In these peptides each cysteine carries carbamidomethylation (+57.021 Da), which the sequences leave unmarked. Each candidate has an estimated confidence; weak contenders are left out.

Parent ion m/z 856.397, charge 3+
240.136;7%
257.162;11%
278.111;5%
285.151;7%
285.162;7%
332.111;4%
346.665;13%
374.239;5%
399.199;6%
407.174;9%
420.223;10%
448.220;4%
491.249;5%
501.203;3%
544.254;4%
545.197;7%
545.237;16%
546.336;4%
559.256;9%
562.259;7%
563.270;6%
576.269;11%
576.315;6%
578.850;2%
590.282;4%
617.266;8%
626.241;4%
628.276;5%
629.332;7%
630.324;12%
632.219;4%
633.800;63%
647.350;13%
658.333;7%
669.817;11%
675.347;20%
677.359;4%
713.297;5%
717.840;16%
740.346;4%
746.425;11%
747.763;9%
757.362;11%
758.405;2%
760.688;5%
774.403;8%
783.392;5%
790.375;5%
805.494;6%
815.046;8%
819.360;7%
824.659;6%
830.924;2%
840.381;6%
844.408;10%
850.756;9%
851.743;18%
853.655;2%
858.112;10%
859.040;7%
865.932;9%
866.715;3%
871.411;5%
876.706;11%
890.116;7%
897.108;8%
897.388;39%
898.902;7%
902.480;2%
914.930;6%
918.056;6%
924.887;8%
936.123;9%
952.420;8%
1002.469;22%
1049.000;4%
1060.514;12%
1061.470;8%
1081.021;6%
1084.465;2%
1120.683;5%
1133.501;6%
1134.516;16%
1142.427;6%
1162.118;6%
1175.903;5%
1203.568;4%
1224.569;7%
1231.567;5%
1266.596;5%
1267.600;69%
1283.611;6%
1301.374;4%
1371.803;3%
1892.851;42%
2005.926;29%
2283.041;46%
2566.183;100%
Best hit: AGGVYNLVDDEPAPPQDVM[Oxidation]EHAAR [90%]
Elemental formula: C109H167N31O39S
Cleavages seen: 7 of 23
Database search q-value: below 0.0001
Protein match: Nucleoside-diphosphate-sugar epimerase (CCNA_01108, A0A0H3C7B7)
Residues: 202-225
Species: Caulobacter vibrioides
Observed mass: 2566.169 Da
Assigned peaks: y11(2+) at 633.800; y20 at 2283.041; y17 at 1892.851; y16(2+) at 897.388; y18 at 2005.926; b7 at 675.347; b6-NH3 at 545.237; y13(2+) at 717.840; a7 at 647.350; a4 at 257.162; y10-H2O(2+) at 576.269; a5 at 420.223; b8 at 774.403; b4 at 285.151; b6 at 562.259; b11 at 1133.501; b13-H2O at 1283.611; y11 at 1266.596; y6-NH3 at 713.297; b6-H2O at 544.254; b5 at 448.220

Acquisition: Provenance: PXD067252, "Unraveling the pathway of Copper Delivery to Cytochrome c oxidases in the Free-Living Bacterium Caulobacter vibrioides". The biological source of the sample is Caulobacter vibrioides NA1000. The sample: strain: NA1000; material: whole cells. The digest was prepared with trypsin. The experiment used timsTOF Pro as its mass spectrometer.